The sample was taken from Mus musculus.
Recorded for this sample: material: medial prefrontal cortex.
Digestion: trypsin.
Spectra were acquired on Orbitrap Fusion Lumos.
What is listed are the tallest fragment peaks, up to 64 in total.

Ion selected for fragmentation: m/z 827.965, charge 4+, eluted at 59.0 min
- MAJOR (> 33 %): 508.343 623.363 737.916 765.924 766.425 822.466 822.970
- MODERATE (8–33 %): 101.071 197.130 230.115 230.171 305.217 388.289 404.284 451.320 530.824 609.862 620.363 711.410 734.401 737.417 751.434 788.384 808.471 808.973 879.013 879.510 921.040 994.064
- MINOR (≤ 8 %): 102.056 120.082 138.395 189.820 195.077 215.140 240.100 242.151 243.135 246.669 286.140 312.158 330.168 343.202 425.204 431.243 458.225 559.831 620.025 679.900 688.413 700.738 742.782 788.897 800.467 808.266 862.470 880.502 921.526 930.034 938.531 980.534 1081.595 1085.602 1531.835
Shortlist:
1) (+304.21)-RVQQMIGQIDGLITQLETTQQDGK(+304.21), near certain, 99%
Mods: a TMTpro tag on the N-terminus and a TMTpro tag on K24
Monoisotopic mass: 3307.8055 Da
Protein: Mitochondrial proton/calcium exchanger protein (Letm1, Q9Z2I0)
Species: Mus musculus
Interpreted peaks:
| m/z | ion |
|---|---|
| 451.320 | y1 |
| 508.343 | y2 |
| 623.363 | y3 |
| 751.434 | y4 |
| 980.534 | y6 |
| 1081.595 | y7 |
| 530.824 | b6++ |
| 679.900 | b9++ |
| 737.417 | b10++ |
| 765.924 | b11++ |
| 822.466 | b12++ |
| 879.013 | b13++ |
| 734.401 | y4-NH3 |
| 862.470 | y5-NH3 |
| 431.243 | y5-H2O++ |
| 286.140 | internal IDG |
| 101.071 | immonium Q |
| 102.056 | immonium E |
| 305.217 | tag ion |
| 737.916 | b10++ 13C |
| 766.425 | b11++ 13C |
| 822.970 | b12++ 13C |
| 879.510 | b13++ 13C |